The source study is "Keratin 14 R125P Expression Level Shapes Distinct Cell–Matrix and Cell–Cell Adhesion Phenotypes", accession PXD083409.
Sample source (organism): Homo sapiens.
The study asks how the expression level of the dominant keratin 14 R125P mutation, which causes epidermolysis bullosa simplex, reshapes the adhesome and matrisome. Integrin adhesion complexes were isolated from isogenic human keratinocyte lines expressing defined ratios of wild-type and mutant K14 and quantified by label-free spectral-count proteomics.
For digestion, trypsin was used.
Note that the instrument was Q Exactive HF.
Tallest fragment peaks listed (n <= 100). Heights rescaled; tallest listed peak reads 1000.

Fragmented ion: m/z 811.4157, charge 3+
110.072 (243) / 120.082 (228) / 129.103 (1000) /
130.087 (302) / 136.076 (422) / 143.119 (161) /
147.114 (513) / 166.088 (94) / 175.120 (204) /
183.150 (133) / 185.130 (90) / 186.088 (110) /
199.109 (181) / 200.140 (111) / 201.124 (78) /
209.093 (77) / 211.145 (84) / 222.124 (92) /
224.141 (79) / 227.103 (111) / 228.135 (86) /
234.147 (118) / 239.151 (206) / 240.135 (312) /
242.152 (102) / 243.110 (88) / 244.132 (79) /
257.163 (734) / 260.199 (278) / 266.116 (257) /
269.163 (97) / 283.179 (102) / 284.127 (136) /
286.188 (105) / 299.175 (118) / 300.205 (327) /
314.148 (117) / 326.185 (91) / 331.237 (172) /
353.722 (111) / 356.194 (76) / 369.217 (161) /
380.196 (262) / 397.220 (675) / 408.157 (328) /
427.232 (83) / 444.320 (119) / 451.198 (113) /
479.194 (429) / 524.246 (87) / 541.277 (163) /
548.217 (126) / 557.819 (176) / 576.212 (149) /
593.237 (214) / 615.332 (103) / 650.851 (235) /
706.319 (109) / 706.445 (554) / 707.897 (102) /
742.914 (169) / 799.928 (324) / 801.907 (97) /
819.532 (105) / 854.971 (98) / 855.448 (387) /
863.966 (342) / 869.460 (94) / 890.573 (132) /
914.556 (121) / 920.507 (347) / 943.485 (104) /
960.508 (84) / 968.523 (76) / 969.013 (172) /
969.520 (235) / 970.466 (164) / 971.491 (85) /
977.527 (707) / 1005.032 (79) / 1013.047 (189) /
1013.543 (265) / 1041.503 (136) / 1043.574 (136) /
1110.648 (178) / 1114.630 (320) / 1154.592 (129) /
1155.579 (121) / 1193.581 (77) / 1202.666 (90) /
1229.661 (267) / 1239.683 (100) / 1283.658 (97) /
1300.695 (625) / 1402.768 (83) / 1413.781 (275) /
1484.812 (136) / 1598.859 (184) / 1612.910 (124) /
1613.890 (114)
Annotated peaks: y(1) = 147.114 | y(2) = 260.199 | y(3) = 331.237 | y(4) = 444.320 | y(8) = 914.556 | y(10) = 1114.630 | y(10)(2+) = 557.819 | y(11) = 1229.661 | y(11)(2+) = 615.332 | y(12) = 1300.695 | y(12)(2+) = 650.851 | y(13) = 1413.781 | y(14) = 1484.812 | y(14)(2+) = 742.914 | y(15) = 1598.859 | y(15)(2+) = 799.928 | y(16)(2+) = 863.966 | y(17)(2+) = 920.507 | y(18)(2+) = 977.527 | y(19)(2+) = 1013.047 | b(2) = 257.163 | b(3) = 408.157 | b(4) = 479.194 | b(5) = 593.237 | b(6) = 706.319 | y(1)-18 = 129.103 | y(1)-17 = 130.087 | y(12)-17 = 1283.658 | y(16)-17(2+) = 855.448 | y(18)-18(2+) = 968.523 | y(18)-17(2+) = 969.013 | b(2)-18 = 239.151 | b(2)-17 = 240.135 | b(2)-18(2+) = 120.082 | b(5)-17 = 576.212 | a(4) = 451.198 | internal AI = 185.130 | internal AN = 186.088 | internal NL-28 = 200.140 | internal NL = 228.135 | internal LQ = 242.152 | internal QN = 243.110 | internal ANL = 299.175 | internal QNA = 314.148 | internal NLQ = 356.194 | internal ANLQ = 427.232 | y(18)-17(2+) 13C = 969.520 | y(19)(2+) 13C = 1013.543
Sequence: KQC[+47.9847]ANLQNAIADAEQRGELALK
How sure: 75%
Other candidates: none